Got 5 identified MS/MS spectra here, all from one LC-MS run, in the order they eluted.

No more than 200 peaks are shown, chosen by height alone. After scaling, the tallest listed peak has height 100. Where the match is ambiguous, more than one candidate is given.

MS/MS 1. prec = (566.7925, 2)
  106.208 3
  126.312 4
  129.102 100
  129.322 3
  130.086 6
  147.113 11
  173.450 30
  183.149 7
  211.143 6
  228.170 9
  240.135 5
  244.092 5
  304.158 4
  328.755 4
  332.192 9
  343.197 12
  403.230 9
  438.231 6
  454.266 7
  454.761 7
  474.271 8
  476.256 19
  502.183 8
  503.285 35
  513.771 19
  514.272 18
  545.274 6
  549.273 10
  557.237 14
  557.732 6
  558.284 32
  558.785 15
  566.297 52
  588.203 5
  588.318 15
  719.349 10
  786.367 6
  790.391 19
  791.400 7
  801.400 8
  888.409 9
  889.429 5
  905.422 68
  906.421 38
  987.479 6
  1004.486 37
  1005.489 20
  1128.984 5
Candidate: KVDAMNAAGQK (prob. 99%)
Error: -0.2 ppm | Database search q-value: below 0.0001
Fragment matches:
* 129.102 = y1-H2O
* 130.086 = y1-NH3
* 147.113 = y1
* 211.143 = b2-NH3
* 228.170 = b2
* 332.192 = y3
* 343.197 = b3
* 403.230 = y4
* 474.271 = y5
* 545.274 = b5
* 558.284 = parent-NH3++
* 558.785 = parent-NH3++ M+1
* 588.318 = y6
* 719.349 = y7
* 790.391 = y8
* 791.400 = y8 M+1
* 801.400 = b8
* 905.422 = y9
* 906.421 = y9 M+1
* 1004.486 = y10
* 1005.489 = y10 M+1

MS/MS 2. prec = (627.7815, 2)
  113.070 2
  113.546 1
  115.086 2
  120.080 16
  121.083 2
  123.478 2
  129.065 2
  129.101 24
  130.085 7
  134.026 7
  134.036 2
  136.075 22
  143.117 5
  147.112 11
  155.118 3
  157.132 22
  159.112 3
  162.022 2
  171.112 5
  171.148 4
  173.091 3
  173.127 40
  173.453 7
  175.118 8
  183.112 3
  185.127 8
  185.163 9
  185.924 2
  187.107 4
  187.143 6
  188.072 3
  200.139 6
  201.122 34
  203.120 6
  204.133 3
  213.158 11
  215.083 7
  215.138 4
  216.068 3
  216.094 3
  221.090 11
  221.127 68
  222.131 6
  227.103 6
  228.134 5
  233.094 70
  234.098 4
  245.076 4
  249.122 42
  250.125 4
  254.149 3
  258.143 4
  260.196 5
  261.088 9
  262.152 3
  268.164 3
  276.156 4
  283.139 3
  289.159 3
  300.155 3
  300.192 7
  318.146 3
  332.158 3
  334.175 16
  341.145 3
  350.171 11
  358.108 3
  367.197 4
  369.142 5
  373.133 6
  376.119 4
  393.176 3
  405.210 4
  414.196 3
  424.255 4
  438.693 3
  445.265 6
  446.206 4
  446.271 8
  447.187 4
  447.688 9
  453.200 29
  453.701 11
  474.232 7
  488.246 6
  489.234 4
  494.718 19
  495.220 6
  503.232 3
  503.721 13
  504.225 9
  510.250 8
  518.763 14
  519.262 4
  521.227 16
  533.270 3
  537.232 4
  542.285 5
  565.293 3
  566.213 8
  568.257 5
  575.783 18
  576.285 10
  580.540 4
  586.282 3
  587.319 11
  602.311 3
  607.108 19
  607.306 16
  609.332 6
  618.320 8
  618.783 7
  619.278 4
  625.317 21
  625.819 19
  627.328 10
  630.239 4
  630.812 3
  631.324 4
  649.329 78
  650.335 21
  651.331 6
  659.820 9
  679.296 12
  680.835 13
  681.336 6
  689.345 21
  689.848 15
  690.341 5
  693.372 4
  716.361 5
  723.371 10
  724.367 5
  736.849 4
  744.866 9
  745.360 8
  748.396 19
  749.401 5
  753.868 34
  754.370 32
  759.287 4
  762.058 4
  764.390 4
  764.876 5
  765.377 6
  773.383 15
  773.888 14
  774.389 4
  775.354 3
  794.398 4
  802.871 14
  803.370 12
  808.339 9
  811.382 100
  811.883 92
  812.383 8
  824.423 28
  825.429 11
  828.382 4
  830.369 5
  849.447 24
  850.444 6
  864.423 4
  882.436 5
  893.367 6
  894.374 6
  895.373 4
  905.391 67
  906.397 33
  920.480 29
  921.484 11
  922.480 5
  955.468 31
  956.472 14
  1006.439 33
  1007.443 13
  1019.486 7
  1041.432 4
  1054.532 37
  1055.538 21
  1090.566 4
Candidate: TFTPEIC[+58.0055]EEK (prob. 90%)
Fragment matches:
* 120.080 = immonium F
* 121.083 = immonium F M+1
* 129.101 = y1-H2O
* 130.085 = y1-NH3
* 147.112 = y1
* 221.127 = a2
* 222.131 = a2 M+1
* 249.122 = b2
* 250.125 = b2 M+1
* 258.143 = y2-H2O
* 276.156 = y2
* 332.158 = b3-H2O
* 350.171 = b3
* 453.200 = y7++
* 453.701 = y7++ M+1
* 494.718 = y8-H2O++
* 495.220 = y8-H2O++ M+1
* 503.721 = y8++
* 504.225 = y8++ M+1
* 566.213 = y4
* 568.257 = y9-H2O++
* 618.783 = parent-H2O++
* 630.239 = internal-PEIC[+58.0055]E
* 679.296 = y5
* 689.345 = b6
* 759.287 = internal-PEIC[+58.0055]EE
* 808.339 = y6
* 905.391 = y7
* 906.397 = y7 M+1
* 1006.439 = y8
* 1007.443 = y8 M+1

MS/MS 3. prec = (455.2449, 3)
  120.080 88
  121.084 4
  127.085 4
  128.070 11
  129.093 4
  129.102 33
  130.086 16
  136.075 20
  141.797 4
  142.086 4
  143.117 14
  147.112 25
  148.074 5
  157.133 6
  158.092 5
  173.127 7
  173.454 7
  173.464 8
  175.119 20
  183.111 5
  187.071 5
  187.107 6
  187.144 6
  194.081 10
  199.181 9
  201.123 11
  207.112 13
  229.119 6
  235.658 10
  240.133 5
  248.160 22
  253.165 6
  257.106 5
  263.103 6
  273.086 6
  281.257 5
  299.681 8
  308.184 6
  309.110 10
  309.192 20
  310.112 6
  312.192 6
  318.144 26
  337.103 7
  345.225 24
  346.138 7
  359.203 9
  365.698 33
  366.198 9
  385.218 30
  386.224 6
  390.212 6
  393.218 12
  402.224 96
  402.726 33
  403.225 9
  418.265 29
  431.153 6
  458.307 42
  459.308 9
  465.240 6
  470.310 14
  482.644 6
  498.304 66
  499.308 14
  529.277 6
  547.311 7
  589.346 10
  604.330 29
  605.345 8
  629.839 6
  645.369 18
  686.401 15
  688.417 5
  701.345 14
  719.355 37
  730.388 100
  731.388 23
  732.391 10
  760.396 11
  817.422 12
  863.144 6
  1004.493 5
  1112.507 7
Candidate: IRDIFDGEGITK (prob. 99%)
Error: -1.1 ppm | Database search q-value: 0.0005
Fragment matches:
* 120.080 = immonium F
* 121.084 = immonium F M+1
* 127.085 = b2-NH3++
* 129.102 = y1-H2O
* 130.086 = y1-NH3
* 147.112 = y1
* 201.123 = y4-NH3++
* 248.160 = y2
* 253.165 = b2-NH3
* 385.218 = b3
* 386.224 = b3 M+1
* 418.265 = y4
* 470.310 = a4
* 498.304 = b4
* 499.308 = b4 M+1
* 547.311 = y5
* 604.330 = y6
* 645.369 = b5
* 701.345 = y7-H2O
* 719.355 = y7
* 760.396 = b6
* 817.422 = b7

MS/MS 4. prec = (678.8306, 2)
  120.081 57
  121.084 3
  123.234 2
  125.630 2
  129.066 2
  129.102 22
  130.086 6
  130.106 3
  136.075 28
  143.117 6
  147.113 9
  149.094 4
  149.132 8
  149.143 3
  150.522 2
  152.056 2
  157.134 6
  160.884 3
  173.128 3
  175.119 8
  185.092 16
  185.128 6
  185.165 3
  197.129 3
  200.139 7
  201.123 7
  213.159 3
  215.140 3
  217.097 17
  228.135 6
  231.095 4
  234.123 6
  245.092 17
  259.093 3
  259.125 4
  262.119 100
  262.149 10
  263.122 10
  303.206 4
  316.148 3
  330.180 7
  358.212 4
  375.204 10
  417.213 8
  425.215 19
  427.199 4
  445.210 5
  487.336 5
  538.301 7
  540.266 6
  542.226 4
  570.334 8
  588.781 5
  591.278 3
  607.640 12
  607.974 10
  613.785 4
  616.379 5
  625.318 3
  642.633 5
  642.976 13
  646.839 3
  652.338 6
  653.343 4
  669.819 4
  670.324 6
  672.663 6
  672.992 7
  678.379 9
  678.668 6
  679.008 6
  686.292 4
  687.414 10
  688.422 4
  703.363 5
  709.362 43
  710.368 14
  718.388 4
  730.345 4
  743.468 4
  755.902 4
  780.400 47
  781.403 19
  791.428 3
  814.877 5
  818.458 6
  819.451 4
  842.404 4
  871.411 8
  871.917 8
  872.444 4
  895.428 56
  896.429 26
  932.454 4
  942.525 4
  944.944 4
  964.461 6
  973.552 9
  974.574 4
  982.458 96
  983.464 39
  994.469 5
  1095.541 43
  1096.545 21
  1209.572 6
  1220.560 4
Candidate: FNLSDAGNIYSR (prob. 99%)
Error: -0.2 ppm | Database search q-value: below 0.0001
Fragment matches:
* 120.081 = immonium F
* 121.084 = immonium F M+1
* 129.066 = internal-AG
* 136.075 = immonium Y
* 173.128 = internal-LS-CO
* 175.119 = y1
* 200.139 = internal-NL-CO
* 201.123 = internal-LS
* 228.135 = internal-NL
* 234.123 = a2
* 245.092 = b2-NH3
* 262.119 = b2
* 262.149 = y2
* 263.122 = b2 M+1
* 316.148 = internal-LSD
* 375.204 = b3
* 425.215 = y3
* 445.210 = b4-NH3
* 538.301 = y4
* 652.338 = y5
* 653.343 = y5 M+1
* 669.819 = parent-H2O++
* 670.324 = parent-NH3++
* 709.362 = y6
* 710.368 = y6 M+1
* 780.400 = y7
* 781.403 = y7 M+1
* 895.428 = y8
* 896.429 = y8 M+1
* 932.454 = b9
* 982.458 = y9
* 983.464 = y9 M+1
* 1095.541 = y10
* 1096.545 = y10 M+1
* 1209.572 = y11

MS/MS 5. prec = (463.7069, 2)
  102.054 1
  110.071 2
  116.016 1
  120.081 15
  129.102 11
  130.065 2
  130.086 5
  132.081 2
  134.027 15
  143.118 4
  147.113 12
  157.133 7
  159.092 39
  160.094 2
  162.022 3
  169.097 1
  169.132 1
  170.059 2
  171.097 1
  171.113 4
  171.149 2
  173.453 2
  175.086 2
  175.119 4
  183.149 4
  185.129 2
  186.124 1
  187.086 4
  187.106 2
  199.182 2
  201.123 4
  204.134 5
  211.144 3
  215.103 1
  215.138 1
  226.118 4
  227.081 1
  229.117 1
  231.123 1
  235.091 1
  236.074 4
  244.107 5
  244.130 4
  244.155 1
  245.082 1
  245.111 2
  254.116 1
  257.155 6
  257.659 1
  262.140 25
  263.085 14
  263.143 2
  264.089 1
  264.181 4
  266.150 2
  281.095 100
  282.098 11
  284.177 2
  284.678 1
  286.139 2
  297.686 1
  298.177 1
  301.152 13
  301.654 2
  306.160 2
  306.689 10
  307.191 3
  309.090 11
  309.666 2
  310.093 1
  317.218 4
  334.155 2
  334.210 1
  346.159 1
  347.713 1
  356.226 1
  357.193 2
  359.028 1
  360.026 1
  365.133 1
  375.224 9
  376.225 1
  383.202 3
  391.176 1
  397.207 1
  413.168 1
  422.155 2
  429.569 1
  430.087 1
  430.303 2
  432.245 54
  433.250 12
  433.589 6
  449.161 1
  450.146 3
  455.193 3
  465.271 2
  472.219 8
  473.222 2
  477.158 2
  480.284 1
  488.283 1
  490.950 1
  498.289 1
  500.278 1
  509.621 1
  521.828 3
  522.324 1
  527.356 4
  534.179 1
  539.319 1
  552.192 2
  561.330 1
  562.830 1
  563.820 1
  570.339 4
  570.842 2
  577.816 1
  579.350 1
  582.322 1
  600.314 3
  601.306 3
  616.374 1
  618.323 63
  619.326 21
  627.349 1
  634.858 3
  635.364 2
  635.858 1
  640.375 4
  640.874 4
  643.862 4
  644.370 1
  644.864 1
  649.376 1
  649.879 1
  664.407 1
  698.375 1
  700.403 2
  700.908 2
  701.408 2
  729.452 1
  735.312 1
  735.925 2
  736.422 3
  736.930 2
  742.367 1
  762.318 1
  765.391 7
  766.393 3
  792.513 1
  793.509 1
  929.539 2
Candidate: C[+58.0055]FWGLDK (prob. 90%)
Fragment matches:
* 120.081 = immonium F
* 129.102 = y1-H2O
* 130.086 = y1-NH3
* 134.027 = a1
* 143.118 = internal-GL-CO
* 147.113 = y1
* 159.092 = immonium W
* 160.094 = immonium W M+1
* 171.113 = internal-GL
* 201.123 = internal-LD-CO
* 229.117 = internal-LD
* 244.107 = internal-WG
* 244.130 = y2-H2O
* 262.140 = y2
* 263.143 = y2 M+1
* 281.095 = a2
* 282.098 = a2 M+1
* 286.139 = internal-GLD
* 301.152 = y5-NH3++
* 301.654 = y5-NH3++ M+1
* 306.160 = internal-FW-CO
* 309.090 = b2
* 309.666 = y5++
* 310.093 = b2 M+1
* 334.155 = internal-FW
* 357.193 = internal-WGL
* 375.224 = y3
* 376.225 = y3 M+1
* 383.202 = y6++
* 391.176 = internal-FWG
* 432.245 = y4
* 433.250 = y4 M+1
* 455.193 = parent-NH3++
* 472.219 = internal-WGLD
* 473.222 = internal-WGLD M+1
* 477.158 = b3-H2O
* 534.179 = b4-H2O
* 552.192 = b4
* 600.314 = y5-H2O
* 618.323 = y5
* 619.326 = y5 M+1
* 765.391 = y6
* 766.393 = y6 M+1

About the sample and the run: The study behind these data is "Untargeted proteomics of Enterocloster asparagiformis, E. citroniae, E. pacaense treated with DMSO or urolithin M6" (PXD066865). Sample details: material: cell lysate; treatment: vehicle (DMSO); time: 4 h. Cleaved with trypsin. Data were collected on Orbitrap Fusion.